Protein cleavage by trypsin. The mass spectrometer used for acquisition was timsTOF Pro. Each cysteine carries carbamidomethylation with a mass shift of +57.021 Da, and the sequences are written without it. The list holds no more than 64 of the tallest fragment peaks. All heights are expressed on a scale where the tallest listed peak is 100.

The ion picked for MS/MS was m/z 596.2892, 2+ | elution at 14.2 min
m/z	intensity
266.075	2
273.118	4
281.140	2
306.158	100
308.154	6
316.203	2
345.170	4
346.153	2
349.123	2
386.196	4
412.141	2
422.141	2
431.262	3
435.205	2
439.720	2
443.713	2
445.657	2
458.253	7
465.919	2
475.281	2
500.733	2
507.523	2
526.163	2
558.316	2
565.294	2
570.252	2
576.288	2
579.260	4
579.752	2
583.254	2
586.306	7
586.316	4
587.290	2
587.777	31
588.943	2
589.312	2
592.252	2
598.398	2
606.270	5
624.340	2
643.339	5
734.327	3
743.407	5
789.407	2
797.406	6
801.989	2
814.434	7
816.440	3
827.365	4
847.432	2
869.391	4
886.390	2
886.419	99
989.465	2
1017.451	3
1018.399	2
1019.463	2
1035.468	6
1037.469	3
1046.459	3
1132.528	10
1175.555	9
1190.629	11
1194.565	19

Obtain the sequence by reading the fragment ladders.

The 2+ precursor ion, m/z 596.2892, has neutral mass 1190.564 Da.

The y series goes from the C-terminus, and its starting value is water plus a proton (19.018):
y2 306.158: +287.140 = perhaps M + R, or T + W (order unknown)
y 606.270: +300.112 = perhaps H + Y, or N + W (order unknown)
y 734.327: +128.057 = Q
y 1035.468: +301.141 = a gap, not read here
From the end of the y ladder to the whole peptide (MH+): 156.10 = R

b ions, from the N-terminus, starting at a proton (1.007):
b 345.170: +344.163 = a gap, not read here
b 458.253: +113.083 = L/I
b 586.316: +128.063 = Q
b 643.339: +57.023 = G
b 886.419: +243.080 = perhaps D + Q, or E + N (order unknown)
b 1017.451: +131.032 = M
From the last b ion up to MH+ less water: 156.11 = R

Between the cleavages of b 345.170 and y 1035.468, by the precursor mass: 188.06 = perhaps G + M (order unknown)

From these steps alone: R[188.06]LQG[243.080]MR. L stands for leucine or isoleucine, which have the same mass.

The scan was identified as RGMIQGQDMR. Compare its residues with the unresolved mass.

Gap 188.06 -> GM (188.062)
Gap 243.080 -> QD (243.086)
Whole peptide: calculated 1190.565 Da, measured 1190.564.

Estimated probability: 99%
Fragment annotation: 306.158 -> y2; 345.170 -> b3; 386.196 -> b7^2; 435.205 -> b8-NH3^2; 443.713 -> b8^2; 458.253 -> b4; 558.316 -> a5; 586.316 -> b5; 587.290 -> precursor-H2O^2; 587.777 -> precursor-NH3^2; 606.270 -> y5; 643.339 -> b6; 734.327 -> y6; 869.391 -> b8-NH3; 886.419 -> b8; 989.465 -> a9; 1017.451 -> b9; 1035.468 -> y9